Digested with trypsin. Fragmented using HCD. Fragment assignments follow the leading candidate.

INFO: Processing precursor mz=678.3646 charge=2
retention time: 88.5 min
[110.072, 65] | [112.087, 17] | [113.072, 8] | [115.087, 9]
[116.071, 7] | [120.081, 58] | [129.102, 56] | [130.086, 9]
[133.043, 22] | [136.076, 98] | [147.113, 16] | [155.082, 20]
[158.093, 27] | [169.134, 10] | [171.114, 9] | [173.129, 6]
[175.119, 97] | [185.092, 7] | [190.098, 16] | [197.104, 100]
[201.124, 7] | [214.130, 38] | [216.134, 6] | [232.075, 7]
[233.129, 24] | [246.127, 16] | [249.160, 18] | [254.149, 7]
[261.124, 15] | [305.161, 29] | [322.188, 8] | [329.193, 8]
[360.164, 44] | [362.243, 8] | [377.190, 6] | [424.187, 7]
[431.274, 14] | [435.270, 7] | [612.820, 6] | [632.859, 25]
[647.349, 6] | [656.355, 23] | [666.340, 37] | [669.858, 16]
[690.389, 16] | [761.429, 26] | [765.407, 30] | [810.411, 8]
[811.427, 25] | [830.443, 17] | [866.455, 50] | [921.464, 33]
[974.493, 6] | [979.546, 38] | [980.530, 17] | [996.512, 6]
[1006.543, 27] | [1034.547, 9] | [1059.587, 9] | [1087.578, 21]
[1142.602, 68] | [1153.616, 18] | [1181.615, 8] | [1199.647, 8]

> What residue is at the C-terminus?
Arginine (R)

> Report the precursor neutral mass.
1354.715 Da, where the mass equals 2 times (m/z − 1.00728).

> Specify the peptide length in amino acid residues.
It contains 11 residues.

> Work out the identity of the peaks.
175.119: y(1)
322.188: y(2)
435.270: y(3)
666.340: y(5)
765.407: y(6)
866.455: y(7)
979.546: y(8)
1142.602: y(9)
214.130: b(2)
377.190: b(3)
690.389: b(6)
761.429: b(7)
921.464: b(8)
1034.547: b(9)
1181.615: b(10)
158.093: y(1)-NH3
305.161: y(2)-NH3
197.104: b(2)-NH3
360.164: b(3)-NH3
1153.616: a(10)
669.858: p-NH3++
171.114: VA internal
173.129: TV-CO internal
201.124: TV internal
232.075: AC(cam) internal
112.087: imm R-NH3
120.081: imm F
133.043: imm C(cam)
136.076: imm Y

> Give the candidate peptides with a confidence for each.
GRYLTVAC(cam)IFR, probability 99%

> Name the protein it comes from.
Tubulin beta-1 chain (TUBB1, Q9H4B7, Homo sapiens), residues 308 to 318 (shared; other genes: 1).

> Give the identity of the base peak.
The peak at m/z 197.104 belongs to b(2)-NH3, i.e. the first 2 residues (GR), charge 1+ after loss of ammonia.

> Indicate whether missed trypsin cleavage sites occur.
The chain stayed uncut after R2, which makes 1.